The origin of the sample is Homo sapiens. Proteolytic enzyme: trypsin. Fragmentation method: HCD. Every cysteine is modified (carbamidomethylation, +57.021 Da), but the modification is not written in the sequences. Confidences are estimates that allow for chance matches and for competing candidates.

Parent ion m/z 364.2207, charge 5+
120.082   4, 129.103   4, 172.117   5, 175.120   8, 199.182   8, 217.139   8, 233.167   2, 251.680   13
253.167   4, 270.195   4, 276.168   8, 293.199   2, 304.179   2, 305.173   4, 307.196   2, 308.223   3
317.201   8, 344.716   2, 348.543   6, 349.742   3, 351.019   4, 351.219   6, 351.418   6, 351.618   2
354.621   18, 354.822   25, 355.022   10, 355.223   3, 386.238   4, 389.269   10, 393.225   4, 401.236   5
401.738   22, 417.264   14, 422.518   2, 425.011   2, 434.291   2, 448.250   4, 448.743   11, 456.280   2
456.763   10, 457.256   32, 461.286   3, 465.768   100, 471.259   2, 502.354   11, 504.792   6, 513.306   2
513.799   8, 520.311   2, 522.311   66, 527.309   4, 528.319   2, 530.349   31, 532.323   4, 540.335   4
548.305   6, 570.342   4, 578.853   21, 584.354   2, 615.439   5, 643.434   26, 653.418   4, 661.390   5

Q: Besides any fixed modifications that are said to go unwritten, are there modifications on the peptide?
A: None to report.

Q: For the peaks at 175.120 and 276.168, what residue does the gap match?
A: They sit 101.048 apart, and that matches threonine (T) (residue mass 101.048).

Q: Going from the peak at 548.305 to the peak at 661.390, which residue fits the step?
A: Observed 113.085, residue mass 113.084, matched to leucine or isoleucine (L/I).

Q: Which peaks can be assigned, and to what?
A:
ion	m/z
y1 +R	175.120
y2 +T	276.168
y4 +GK	461.286
y5 +A	532.323
y6²⁺ +R	344.716
y7²⁺ +N	401.738
y8²⁺ +Q	465.768
y9²⁺ +I	522.311
y9³⁺	348.543
y10²⁺ +L	578.853
y10³⁺	386.238
b3 +MIR	401.236
b4 +F	548.305
b5 +I	661.390
y7-NH3²⁺	393.225
y8-H2O²⁺	456.763
y8-NH3²⁺	457.256
y9-H2O²⁺	513.306
y9-NH3²⁺	513.799
y10-NH3²⁺	570.342
a2	217.139
a4	520.311
IR internal	270.195
RF internal	304.179
IRF internal	417.264
IRFI internal	530.349
F immonium	120.082

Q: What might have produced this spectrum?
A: MIRFILIQNRAGKTR
Estimated confidence: near certain

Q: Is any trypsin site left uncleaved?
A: 3; cleavage was missed after R3, R10 and K13.

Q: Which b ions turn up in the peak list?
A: b3, b4 and b5.